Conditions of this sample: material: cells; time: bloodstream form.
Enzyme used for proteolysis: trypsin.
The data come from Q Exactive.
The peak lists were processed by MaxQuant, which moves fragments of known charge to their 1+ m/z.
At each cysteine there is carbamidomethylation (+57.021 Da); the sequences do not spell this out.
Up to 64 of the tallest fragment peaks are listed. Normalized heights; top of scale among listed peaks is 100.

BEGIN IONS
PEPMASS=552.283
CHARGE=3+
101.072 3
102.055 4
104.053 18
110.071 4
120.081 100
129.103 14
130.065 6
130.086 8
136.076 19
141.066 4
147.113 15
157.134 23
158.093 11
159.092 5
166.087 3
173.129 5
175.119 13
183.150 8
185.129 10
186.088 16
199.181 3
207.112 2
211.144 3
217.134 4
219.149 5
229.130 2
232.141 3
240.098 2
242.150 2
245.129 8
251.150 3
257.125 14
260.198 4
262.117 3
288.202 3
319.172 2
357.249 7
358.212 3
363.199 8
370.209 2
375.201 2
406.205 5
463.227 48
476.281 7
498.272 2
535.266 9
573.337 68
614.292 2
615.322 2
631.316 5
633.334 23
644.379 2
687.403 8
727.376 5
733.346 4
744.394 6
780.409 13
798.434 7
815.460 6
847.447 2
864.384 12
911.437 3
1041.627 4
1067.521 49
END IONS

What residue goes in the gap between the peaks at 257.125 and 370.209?
That is a gap of 113.084, so it matches leucine or isoleucine (L/I) (residue mass 113.084).

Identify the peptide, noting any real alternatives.
1. NAAIFGGLMFVAGSSGR (0.99)

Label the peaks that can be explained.
175.12 y1 | 232.14 y2 | 319.17 y3 | 406.21 y4 | 463.23 y5 | 633.33 y7 | 780.41 y8 | 911.44 y9 | 186.09 b2 | 257.13 b3 | 370.21 b4 | 631.32 b7 | 615.32 y7-H2O | 240.10 b3-NH3 | 614.29 b7-NH3 | 727.38 b8-NH3 | 158.09 a2 | 229.13 a3 | 157.13 int AI-CO | 185.13 int AI | 262.12 int FGG | 375.20 int IFGG | 104.05 imm(M) | 120.08 imm(F)

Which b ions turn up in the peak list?
b2, b3, b4 and b7.

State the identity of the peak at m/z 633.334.
The signal at m/z 633.334 is annotated y7: the last 7 residues (VAGSSGR), charge 1+.

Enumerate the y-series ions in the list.
y1, y2, y3, y4, y5, y7, y8 and y9.

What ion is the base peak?
The peak at m/z 120.081 comes from imm(F), that is, the immonium ion of phenylalanine.